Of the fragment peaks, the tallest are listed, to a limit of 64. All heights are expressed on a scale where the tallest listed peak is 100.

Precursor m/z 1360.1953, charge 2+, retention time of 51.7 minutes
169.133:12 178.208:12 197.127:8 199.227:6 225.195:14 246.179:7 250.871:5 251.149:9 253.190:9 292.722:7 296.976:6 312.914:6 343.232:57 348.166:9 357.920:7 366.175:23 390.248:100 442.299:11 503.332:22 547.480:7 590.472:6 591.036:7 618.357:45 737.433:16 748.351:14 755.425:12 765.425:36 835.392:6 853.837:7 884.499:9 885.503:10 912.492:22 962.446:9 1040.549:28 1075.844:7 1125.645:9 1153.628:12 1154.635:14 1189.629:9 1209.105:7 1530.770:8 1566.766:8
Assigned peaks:
y2 246.179
y3 343.232
y4 442.299
y13 1566.766
b2 253.190
b3 390.248
b4 503.332
b5 618.357
b6 765.425
b7 912.492
b8 1040.549
b9 1153.628
b12 1530.770
y7-CH4SO 755.425
a2 225.195
a6 737.433
a7 884.499
a9 1125.645
VP-CO internal 169.133
VP internal 197.127
LH internal 251.149
HID internal 366.175
a7 13C 885.503
b9 13C 1154.635
Top hit: [Delta:H(2)C(2)]-ILHIDFFQLFDDKEITM[Oxidation]EVPVK
Estimated probability: 0.90
Modifications: an acetaldehyde adduct on the N-terminus and oxidation on M17
Calculated mass: 2718.3979 Da
Backbone bonds with an ion: 12 of 21
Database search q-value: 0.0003
Protein: Large ribosomal subunit protein bL25 (rplY, A5FKV4)
Location: 86-107
Precursor neutral mass: 2718.376 Da

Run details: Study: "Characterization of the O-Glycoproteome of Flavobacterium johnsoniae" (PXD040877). This one is from Flavobacterium johnsoniae UW101. Sample details: strain: UW101; material: soluble fraction; extract: SDS-PAGE gel bands, trypsin digest. Protein cleavage by trypsin. MS/MS acquired on Orbitrap Fusion Lumos.